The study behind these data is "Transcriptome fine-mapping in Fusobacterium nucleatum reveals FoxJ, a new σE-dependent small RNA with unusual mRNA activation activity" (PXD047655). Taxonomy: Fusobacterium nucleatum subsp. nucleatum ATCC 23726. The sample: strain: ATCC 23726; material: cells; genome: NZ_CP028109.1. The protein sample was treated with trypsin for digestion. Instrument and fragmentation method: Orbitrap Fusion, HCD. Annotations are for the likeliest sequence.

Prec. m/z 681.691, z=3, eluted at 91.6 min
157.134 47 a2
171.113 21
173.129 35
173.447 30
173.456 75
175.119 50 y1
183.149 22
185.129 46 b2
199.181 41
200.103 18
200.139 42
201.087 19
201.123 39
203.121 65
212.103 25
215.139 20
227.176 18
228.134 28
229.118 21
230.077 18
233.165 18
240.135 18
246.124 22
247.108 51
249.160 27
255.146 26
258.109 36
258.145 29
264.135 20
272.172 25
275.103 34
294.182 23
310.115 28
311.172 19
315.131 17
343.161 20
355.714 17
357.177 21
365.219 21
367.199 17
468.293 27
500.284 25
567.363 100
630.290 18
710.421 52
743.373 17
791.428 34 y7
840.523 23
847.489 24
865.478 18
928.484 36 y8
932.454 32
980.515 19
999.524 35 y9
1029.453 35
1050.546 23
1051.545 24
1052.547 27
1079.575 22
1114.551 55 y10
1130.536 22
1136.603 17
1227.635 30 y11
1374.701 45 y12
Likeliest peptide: IAADAQVFIDAHSTVTVER
Reliability: 90%
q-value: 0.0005; Protein match: Lysine 5,6-aminomutase alpha subunit (FN1863, Q8RHX7); Species: Fusobacterium nucleatum; Neutral mass: 2042.051 Da; Order not fixed by the main ion series: I1-A2, A3-V7, S13-E18